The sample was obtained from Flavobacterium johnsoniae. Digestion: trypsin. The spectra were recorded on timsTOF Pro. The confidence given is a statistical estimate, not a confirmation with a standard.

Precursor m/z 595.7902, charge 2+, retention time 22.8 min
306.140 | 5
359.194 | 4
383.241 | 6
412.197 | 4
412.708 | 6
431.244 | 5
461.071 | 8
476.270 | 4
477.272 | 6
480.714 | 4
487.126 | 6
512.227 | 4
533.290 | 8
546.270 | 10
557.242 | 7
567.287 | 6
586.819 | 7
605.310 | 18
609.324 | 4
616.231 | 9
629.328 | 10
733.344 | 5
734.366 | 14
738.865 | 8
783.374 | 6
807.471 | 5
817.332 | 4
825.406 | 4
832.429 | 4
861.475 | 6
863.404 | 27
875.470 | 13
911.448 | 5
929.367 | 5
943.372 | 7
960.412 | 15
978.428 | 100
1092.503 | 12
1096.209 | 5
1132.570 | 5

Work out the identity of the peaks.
[(978.43, "y8"), (863.40, "y7"), (605.31, "y5"), (960.41, "y8-H2O"), (734.37, "y6"), (480.71, "y8-H2O^2+"), (476.27, "y4")]

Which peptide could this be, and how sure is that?
VLDEEELESK (confidence 99%)

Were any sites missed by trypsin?
No, none.